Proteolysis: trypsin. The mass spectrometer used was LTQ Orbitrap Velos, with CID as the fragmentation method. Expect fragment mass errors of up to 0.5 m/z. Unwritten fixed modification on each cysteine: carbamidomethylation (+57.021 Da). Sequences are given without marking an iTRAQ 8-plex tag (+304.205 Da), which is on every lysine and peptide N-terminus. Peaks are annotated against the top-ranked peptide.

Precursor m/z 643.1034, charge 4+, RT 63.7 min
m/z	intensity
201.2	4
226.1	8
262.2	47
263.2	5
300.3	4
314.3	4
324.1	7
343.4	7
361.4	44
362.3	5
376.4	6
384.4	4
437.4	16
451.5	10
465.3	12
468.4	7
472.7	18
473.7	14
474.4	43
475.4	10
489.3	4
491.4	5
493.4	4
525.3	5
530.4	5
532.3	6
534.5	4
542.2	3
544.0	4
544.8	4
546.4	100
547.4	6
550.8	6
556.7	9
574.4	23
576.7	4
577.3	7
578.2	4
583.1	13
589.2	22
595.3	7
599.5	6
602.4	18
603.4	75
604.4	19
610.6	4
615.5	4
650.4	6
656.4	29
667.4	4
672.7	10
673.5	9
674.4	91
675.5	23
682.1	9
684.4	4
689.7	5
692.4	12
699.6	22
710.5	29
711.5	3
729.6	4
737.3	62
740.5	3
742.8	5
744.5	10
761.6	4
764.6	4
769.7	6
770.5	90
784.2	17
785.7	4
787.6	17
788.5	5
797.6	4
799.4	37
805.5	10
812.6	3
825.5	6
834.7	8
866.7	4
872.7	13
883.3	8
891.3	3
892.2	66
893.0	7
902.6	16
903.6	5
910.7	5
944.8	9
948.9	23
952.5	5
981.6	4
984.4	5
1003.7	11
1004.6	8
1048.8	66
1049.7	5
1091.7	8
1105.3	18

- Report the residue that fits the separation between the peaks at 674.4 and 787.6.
  Delta = 113.2; match: leucine or isoleucine (L/I) (residue mass 113.1).

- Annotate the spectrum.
  262.2 -> y2 +SR | 361.4 -> y3 +V | 474.4 -> y4 +I | 603.4 -> y5 +E | 674.4 -> y6 +A | 787.6 -> y7 +L | 902.6 -> y8 +D | 1003.7 -> y9 +T | 437.4 -> b5 2+ | 944.8 -> b6 +A | 1091.7 -> b7 +F | 546.4 -> b7 2+ | 682.1 -> b10 2+ +PSS | 710.5 -> b11 2+ +G | 784.2 -> b12 2+ +F | 834.7 -> b13 2+ +T | 892.2 -> b14 2+ +D | 948.9 -> b15 2+ +L | 1048.8 -> b17 2+ +AE | 1105.3 -> b18 2+ +I | 770.5 -> y7-NH3 | 883.3 -> b14-H2O 2+ | 362.3 -> y3 13C | 475.4 -> y4 13C | 675.5 -> y6 13C | 788.5 -> y7 13C | 903.6 -> y8 13C | 1004.6 -> y9 13C

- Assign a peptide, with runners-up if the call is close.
  RADILAFPSSGFTDLAEIVSR
Match probability: 99%